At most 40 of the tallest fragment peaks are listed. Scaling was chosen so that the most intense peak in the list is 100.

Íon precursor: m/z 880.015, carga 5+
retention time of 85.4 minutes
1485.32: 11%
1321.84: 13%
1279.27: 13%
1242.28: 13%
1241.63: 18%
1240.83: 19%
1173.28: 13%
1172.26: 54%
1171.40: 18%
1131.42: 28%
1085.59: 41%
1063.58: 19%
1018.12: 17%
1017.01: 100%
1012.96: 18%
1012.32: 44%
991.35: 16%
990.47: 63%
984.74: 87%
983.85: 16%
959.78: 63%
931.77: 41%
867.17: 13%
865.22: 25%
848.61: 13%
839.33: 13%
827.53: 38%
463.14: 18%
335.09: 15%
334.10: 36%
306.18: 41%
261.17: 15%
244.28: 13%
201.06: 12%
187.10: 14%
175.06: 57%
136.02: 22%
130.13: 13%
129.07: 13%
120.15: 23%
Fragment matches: 261.17 y3; 839.33 y8; 984.74 y17^2; 1085.59 y19^2; 1171.40 y21^2; 827.53 y22^3; 1321.84 y23^2; 990.47 y27^3; 334.10 b2; 463.14 b3; 959.78 b17^2; 129.07 y1-H2O; 187.10 y2-NH3; 306.18 a2; 1279.27 y35^3 or b33^3; 120.15 immonium F; 136.02 immonium Y
Candidates, best first:
1. FWEVISDEHGIDPTGAYHGDSDLQLERINVYYNEATGGK: 0.90
Mods: none
Theoretical neutral mass: 4395.0356 Da
Protein match: Tubulin beta-4 chain (tubb4, P30883)
Protein positions: 20-58
Order taken from the database: F1-W2, V4-D12, P13-A16, G19-D20, S21-D22, L23-Y31, Y32-T36, G37-K39

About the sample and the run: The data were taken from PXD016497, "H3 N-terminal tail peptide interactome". The sample material stems from Xenopus laevis. Experimental condition: material: egg extract; extract: biotinylated H3.3 N-terminal tail peptide pull-down, streptavidin beads. The enzyme used for digestion was trypsin. Peptides were fragmented with HCD and the spectra were recorded on Orbitrap Fusion. Fragment tolerance: 0.5 m/z.